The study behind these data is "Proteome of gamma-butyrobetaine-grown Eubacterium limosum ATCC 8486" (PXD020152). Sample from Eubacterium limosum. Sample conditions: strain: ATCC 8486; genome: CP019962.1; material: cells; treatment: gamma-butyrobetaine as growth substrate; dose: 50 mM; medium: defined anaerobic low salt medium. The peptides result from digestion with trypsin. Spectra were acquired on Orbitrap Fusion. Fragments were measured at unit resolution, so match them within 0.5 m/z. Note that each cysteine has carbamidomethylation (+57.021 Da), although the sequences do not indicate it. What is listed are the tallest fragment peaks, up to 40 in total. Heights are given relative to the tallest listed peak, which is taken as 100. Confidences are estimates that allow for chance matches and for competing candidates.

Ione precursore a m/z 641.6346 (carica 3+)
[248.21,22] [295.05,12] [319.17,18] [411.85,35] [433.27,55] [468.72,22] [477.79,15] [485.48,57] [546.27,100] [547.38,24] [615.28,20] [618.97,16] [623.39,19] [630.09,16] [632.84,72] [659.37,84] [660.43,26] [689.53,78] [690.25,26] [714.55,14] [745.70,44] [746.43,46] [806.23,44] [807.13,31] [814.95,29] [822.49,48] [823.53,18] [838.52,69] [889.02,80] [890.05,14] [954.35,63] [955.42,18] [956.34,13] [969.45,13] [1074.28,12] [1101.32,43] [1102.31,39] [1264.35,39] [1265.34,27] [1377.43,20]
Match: YMAENDTEFYIINATK [near certain]
Precursor error: +2.7 ppm
Bonds covered: 9 of 15
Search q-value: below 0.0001
From protein: Pyruvate:ferredoxin oxidoreductase (nifJ, A0AAC9W427)
Residues whose order the peaks leave open: Y1-M2, A3-E8
Peak assignments:
248.21  y2
295.05  b2
319.17  y3
411.85  y7++
433.27  y4
468.72  b8-H2O++
477.79  b8++
485.48  y8++
546.27  y5
547.38  y5 iso1
632.84  b10++
659.37  y6
660.43  y6 iso1
689.53  b11++
745.70  b12++
814.95  y14++
822.49  y7
823.53  y7 iso1
838.52  b14++
889.02  b15++
954.35  b8
955.42  b8 iso1
969.45  y8
1101.32  b9
1264.35  b10
1265.34  b10 iso1
1377.43  b11